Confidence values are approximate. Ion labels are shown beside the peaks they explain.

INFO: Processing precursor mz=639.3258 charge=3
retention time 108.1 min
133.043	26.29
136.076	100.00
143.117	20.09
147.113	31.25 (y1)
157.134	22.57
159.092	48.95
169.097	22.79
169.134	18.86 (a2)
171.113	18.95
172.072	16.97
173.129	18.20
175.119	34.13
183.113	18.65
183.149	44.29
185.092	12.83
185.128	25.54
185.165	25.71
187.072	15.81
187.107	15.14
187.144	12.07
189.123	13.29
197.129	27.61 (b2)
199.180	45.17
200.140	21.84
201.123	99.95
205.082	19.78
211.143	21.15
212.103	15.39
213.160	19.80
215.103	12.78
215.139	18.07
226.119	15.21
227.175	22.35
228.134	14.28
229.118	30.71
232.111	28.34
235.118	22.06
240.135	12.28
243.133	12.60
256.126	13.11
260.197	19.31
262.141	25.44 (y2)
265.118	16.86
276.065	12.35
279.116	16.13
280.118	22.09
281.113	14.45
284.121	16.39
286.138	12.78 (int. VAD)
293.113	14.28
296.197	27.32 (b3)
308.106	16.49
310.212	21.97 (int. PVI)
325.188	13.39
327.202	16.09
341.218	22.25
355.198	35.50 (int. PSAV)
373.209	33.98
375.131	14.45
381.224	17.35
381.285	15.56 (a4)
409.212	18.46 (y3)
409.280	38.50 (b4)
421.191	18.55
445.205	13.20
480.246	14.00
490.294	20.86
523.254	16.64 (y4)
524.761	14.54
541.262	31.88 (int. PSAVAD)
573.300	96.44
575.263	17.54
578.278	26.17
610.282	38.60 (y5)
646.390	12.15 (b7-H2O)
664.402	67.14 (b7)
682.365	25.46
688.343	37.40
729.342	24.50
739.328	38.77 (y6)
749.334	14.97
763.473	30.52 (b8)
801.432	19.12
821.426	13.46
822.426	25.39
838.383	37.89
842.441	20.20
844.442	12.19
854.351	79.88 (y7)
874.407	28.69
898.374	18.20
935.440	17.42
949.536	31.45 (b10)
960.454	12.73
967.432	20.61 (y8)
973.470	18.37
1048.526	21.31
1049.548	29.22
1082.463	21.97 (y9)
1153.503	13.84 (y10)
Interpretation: VPVIPSAVADLDESNFDK
Certainty: 0.99
Lower-ranked matches: none
Mods: none
Elemental formula: C85H134N20O30
Theoretical neutral mass: 1914.9575 Da
Mass error: -1.0 ppm
Matched intensity: 27%
Backbone bonds with an ion: 14 of 17
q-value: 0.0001
Protein: protein disulfide-isomerase (NEMVEDRAFT_v1g239368, A7RMG9)
Residues: 135-152
Organism: Nematostella vectensis
Measured neutral mass: 1914.956 Da
Residues the ladder does not order: V1-P2, P5-A7

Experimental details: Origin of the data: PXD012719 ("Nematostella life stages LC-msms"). The analysed material came from Nematostella vectensis. Peptides were generated by digestion with trypsin. Recorded with HCD fragmentation (instrument: Q Exactive).